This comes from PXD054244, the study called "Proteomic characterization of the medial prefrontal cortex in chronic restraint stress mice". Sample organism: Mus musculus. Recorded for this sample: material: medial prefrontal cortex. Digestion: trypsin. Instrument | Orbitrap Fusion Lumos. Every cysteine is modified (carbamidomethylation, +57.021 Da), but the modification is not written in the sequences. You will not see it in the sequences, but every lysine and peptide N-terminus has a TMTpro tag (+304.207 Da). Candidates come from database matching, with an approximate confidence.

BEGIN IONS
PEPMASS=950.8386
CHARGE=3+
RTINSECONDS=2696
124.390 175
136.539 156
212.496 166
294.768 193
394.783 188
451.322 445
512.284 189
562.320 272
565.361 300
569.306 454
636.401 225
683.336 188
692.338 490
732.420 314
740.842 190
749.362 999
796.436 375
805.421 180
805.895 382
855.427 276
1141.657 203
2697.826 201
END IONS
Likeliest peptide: QELGPHGNMDNIVFVVCANK
Confidence: 99%
Precursor error: +4.4 ppm
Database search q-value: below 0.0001
Taxon: Mus musculus
Order taken from the database: Q1-E2, L3-G4, P5-G7, M9-D10, F14-V16
What each peak is: 451.322 y1; 512.284 b7^2+; 562.320 b2; 565.361 y2; 569.306 b8^2+; 636.401 y3; 683.336 b10-H2O^2+; 692.338 b10^2+; 732.420 b4; 740.842 b11-NH3^2+; 749.362 b11^2+; 796.436 y4; 805.895 b12^2+; 855.427 b13^2+; 1141.657 y7